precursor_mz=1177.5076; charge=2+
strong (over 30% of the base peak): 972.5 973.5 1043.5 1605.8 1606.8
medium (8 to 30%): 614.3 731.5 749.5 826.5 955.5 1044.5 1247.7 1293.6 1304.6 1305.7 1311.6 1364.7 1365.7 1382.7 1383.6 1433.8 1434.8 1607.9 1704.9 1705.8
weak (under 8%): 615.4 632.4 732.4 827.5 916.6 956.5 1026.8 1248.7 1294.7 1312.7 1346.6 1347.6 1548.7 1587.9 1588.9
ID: SGFETQVGDEGGFAPNFNSHEQ - very likely
Precursor mass error: +5.2 ppm
Matched intensity: 86%
Backbone bonds with an ion: 9 of 21
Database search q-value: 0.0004
Taxon: Mesomycoplasma hyopneumoniae
Precursor neutral mass: 2353.001 Da
Specificity: one end was not made by the enzyme
Peak assignments:
  614.3 y5
  632.4 b6-H2O
  731.5 b7-H2O
  749.5 b7
  955.5 y8-NH3
  956.5 y8-NH3 isotope
  972.5 y8
  973.5 y8 isotope
  1043.5 y9
  1044.5 y9 isotope
  1247.7 y11
  1248.7 y11 isotope
  1293.6 b13-H2O
  1304.6 y12
  1305.7 y12 isotope
  1311.6 b13
  1312.7 b13 isotope
  1364.7 b14-H2O
  1382.7 b14
  1383.6 b14 isotope
  1433.8 y13
  1434.8 y13 isotope
  1548.7 y14
  1587.9 y15-H2O
  1588.9 y15-NH3
  1605.8 y15
  1606.8 y15 isotope
  1704.9 y16
  1705.8 y16 isotope

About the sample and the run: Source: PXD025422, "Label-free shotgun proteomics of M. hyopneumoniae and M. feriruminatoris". Species listed for the study: Mesomycoplasma hyopneumoniae 232 and Mycoplasma feriruminatoris. Sample conditions: strain: 232; material: cells; medium: Hayflick medium without glucose with 0.5% sodium pyruvate; time: 48 h growth. Proteins were proteolysed with trypsin. Which instrument and fragmentation? LTQ Orbitrap Velos and CID. Low-resolution MS/MS; allow 0.5 m/z on fragment masses.